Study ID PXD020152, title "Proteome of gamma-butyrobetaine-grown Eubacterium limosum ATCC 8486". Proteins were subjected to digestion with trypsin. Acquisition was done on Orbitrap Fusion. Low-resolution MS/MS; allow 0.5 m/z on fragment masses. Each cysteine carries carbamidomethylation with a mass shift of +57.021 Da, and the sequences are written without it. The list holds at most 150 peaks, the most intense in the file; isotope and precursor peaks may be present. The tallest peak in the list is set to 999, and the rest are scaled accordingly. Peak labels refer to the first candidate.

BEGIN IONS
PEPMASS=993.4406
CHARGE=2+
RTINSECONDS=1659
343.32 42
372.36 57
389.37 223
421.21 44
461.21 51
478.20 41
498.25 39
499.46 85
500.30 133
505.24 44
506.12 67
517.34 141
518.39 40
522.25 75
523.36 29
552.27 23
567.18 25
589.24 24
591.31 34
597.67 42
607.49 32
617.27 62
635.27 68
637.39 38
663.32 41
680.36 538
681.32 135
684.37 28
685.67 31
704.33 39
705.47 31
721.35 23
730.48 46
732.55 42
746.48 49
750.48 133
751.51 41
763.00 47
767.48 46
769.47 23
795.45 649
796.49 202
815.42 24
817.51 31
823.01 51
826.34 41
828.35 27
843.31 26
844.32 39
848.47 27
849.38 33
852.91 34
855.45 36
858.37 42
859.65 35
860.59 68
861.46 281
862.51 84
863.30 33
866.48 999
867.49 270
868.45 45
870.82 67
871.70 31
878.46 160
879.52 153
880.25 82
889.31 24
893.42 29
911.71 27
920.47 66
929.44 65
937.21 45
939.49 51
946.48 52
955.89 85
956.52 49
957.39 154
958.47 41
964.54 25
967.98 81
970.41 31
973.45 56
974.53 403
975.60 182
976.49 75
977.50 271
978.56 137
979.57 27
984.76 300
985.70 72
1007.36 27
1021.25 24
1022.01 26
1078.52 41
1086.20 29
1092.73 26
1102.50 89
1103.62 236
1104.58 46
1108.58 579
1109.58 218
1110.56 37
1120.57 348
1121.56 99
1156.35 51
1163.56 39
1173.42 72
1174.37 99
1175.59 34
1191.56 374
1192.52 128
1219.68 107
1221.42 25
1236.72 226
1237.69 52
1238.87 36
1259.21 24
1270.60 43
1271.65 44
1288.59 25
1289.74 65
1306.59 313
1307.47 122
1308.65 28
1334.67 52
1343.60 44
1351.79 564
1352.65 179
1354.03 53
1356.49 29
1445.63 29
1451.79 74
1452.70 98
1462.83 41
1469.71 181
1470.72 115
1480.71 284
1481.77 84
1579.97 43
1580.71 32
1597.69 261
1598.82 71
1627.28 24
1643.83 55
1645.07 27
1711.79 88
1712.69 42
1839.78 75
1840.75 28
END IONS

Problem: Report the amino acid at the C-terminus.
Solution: Lysine, i.e. K.

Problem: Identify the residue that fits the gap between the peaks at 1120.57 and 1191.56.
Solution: Delta = 70.99; match: alanine (A) (residue mass 71.04).

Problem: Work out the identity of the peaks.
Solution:
ion	m/z
b3+	343.32
y3-NH3+	372.36
y3+	389.37
y4-NH3+	500.30
y4+	517.34
y4+ iso1	518.39
b5-H2O+	617.27
b5+	635.27
y5+	680.36
y5+ iso1	681.32
b6+	750.48
b6+ iso1	751.51
y6+	795.45
y6+ iso1	796.49
y7-H2O+	848.47
b7-NH3+	861.46
b7-NH3+ iso1	862.51
y7+	866.48
y7+ iso1	867.49
b7+	878.46
b8-H2O+	973.45
b8-NH3+	974.53
b8-NH3+ iso1	975.60
y8-H2O+	977.50
y8-H2O+ iso1	978.56
p-H2O++	984.76
b9-H2O+	1102.50
b9-NH3+	1103.62
b9-NH3+ iso1	1104.58
y9+	1108.58
y9+ iso1	1109.58
b9+	1120.57
b9+ iso1	1121.56
a10+	1163.56
b10+	1191.56
b10+ iso1	1192.52
y10-NH3+	1219.68
y10+	1236.72
y10+ iso1	1237.69
b11-H2O+	1288.59
b11+	1306.59
b11+ iso1	1307.47
y11-NH3+	1334.67
y11+	1351.79
y11+ iso1	1352.65
b12-NH3+	1452.70
b12+	1469.71
b12+ iso1	1470.72
y12+	1480.71
y12+ iso1	1481.77
b13-NH3+	1580.71
b13+	1597.69
b13+ iso1	1598.82
y13+	1643.83
b14+	1711.79
b14+ iso1	1712.69
b15+	1839.78
b15+ iso1	1840.75

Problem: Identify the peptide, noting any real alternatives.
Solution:
#1 IDNYEDQIEADYQNQK: 0.99